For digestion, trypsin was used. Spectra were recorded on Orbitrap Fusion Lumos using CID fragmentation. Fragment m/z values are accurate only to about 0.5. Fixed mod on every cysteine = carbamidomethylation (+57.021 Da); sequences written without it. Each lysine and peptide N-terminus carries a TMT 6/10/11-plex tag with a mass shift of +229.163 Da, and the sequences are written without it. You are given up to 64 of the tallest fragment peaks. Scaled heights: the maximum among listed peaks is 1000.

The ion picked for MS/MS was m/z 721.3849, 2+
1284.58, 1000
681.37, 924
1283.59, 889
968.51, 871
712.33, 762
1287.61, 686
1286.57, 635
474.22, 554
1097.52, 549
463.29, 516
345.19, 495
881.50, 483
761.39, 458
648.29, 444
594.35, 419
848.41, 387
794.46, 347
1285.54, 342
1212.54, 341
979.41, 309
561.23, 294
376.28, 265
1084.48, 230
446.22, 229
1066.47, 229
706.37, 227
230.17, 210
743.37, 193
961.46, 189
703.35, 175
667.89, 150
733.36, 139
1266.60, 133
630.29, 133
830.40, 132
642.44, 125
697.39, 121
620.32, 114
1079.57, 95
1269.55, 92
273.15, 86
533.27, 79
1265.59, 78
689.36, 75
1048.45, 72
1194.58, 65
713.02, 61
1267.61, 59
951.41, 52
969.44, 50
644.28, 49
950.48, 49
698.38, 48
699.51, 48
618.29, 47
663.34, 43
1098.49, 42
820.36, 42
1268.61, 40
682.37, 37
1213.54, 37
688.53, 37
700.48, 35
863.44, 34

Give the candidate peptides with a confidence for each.
DESSLSMSK
Estimated confidence: 0.99

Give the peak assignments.
376.28 -> y1+; 463.29 -> y2+; 594.35 -> y3+; 681.37 -> y4+; 794.46 -> y5+; 881.50 -> y6+; 968.51 -> y7+; 1097.52 -> y8+; 345.19 -> b1+; 474.22 -> b2+; 561.23 -> b3+; 648.29 -> b4+; 761.39 -> b5+; 848.41 -> b6+; 979.41 -> b7+; 1066.47 -> b8+; 663.34 -> y4-H2O+; 863.44 -> y6-H2O+; 950.48 -> y7-H2O+; 1079.57 -> y8-H2O+; 630.29 -> b4-H2O+; 743.37 -> b5-H2O+; 830.40 -> b6-H2O+; 961.46 -> b7-H2O+; 1048.45 -> b8-H2O+; 533.27 -> a3+; 620.32 -> a4+; 733.36 -> a5+; 820.36 -> a6+; 446.22 -> a2+ or y2-NH3+; 712.33 -> parent-H2O++; 682.37 -> y4+ 13C; 969.44 -> y7+ 13C; 1098.49 -> y8+ 13C

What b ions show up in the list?
b1, b2, b3, b4, b5, b6, b7 and b8.

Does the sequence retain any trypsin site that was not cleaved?
None.

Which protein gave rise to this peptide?
Oxysterol-binding protein-related protein 8 (OSBPL8, Q9BZF1), residues 86 to 94.